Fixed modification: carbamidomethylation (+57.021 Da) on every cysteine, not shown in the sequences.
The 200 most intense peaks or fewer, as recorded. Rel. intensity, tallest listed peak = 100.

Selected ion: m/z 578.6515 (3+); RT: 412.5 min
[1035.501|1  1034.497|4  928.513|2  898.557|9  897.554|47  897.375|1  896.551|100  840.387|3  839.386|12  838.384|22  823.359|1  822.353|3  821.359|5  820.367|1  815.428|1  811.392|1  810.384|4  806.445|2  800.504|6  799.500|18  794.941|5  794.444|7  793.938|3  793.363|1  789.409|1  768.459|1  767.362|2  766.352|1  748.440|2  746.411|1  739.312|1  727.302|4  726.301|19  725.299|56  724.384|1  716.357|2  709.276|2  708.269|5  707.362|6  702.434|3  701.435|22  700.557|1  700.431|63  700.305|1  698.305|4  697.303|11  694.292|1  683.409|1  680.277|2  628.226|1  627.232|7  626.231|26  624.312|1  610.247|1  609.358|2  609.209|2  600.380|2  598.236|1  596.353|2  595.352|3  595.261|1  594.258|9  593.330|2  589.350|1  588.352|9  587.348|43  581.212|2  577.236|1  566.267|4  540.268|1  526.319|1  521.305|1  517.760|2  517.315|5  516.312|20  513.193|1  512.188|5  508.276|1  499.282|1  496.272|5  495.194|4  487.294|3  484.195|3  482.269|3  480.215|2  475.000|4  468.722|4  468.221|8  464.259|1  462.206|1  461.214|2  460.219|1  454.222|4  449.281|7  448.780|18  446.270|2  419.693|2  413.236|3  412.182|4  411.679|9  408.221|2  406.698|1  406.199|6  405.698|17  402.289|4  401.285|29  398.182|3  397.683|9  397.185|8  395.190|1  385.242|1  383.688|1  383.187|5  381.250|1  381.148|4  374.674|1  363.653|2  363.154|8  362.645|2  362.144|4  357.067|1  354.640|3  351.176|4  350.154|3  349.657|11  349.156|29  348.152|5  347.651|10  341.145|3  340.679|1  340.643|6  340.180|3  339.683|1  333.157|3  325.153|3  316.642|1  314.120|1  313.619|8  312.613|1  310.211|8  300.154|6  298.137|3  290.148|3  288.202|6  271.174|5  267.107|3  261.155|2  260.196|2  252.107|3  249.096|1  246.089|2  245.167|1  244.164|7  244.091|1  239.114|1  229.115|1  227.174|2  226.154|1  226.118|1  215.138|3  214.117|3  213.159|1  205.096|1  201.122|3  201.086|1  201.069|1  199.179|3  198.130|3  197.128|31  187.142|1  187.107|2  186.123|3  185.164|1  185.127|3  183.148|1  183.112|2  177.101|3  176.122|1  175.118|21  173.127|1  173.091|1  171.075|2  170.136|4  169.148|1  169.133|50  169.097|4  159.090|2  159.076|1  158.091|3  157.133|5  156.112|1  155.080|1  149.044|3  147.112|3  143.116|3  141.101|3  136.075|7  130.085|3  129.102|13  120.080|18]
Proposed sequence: MNEHNVIPVLADILR
Probability: 99%
Alternative assignments: n/a
Chemical formula: C76H128N22O22S; Calculated monoisotopic mass: 1732.9294 Da; Explained intensity: 70%; Backbone bonds with an ion: 12 of 14; From protein: V-type proton ATPase subunit H (TRIADDRAFT_36227, B3S152); Residues: 225-239; Order not fixed by the main ion series: M1-N2, E3-H4
Ions assigned: 157.133 int LA-CO, 158.091 y1-NH3, 169.133 int PV-CO, 170.136 int PV-CO M+1, 175.118 y1, 176.122 y1 M+1, 185.127 int LA, 185.164 int VI-CO, 186.123 int NV-CO, 197.128 int PV, 198.130 int PV M+1, 199.179 int IL-CO, 201.122 int DI-CO, 213.159 int VI, 214.117 int NV, 227.174 int IL, 229.115 int DI, 239.114 int EH-CO, 244.091 int NE, 246.089 b2, 249.096 int EH-H2O, 252.107 int HN, 267.107 int EH, 271.174 y2-NH3, 288.202 y2, 300.154 int LAD, 310.211 int VIP, 313.619 b5 2+, 314.120 b5 2+ M+1, 351.176 int HNV, 354.640 b6-NH3 2+, 363.154 b6 2+, 363.653 b6 2+ M+1, 381.148 int NEH, 381.250 int PVLA, 401.285 y3, 402.289 y3 M+1, 413.236 int LADI, 419.693 b7 2+, 448.780 y8 2+, 449.281 y8 2+ M+1, 464.259 int HNVI, 468.221 b8 2+, 468.722 b8 2+ M+1, 480.215 int EHNV, 484.195 a4, 495.194 int NEHN, 496.272 int PVLAD, 499.282 y4-NH3, 512.188 b4, 513.193 b4 M+1, 516.312 y4, 517.315 y4 M+1, 517.760 b9 2+, 587.348 y5, 588.352 y5 M+1, 589.350 y5 M+2, 598.236 a5, 609.209 b5-NH3, 609.358 int PVLADI, 626.231 b5, 627.232 b5 M+1, 683.409 y6-NH3, 697.303 a6, 698.305 a6 M+1, 700.431 y6, 701.435 y6 M+1, 702.434 y6 M+2, 708.269 b6-NH3, 709.276 b6-NH3 M+1, 725.299 b6, 726.301 b6 M+1, 727.302 b6 M+2, 799.500 y7, 800.504 y7 M+1, 810.384 a7, 811.392 a7 M+1, 820.367 b7-H2O, 821.359 b7-NH3, 838.384 b7, 839.386 b7 M+1, 840.387 b7 M+2, 896.551 y8, 897.554 y8 M+1, 898.557 y8 M+2, 1034.497 b9, 1035.501 b9 M+1

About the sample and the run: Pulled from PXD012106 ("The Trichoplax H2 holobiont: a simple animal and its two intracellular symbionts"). Taxonomy: Trichoplax sp. H2. Recorded for this sample: material: whole animals. Proteolysis was carried out with trypsin. Instrument: Q Exactive (fragmentation by HCD).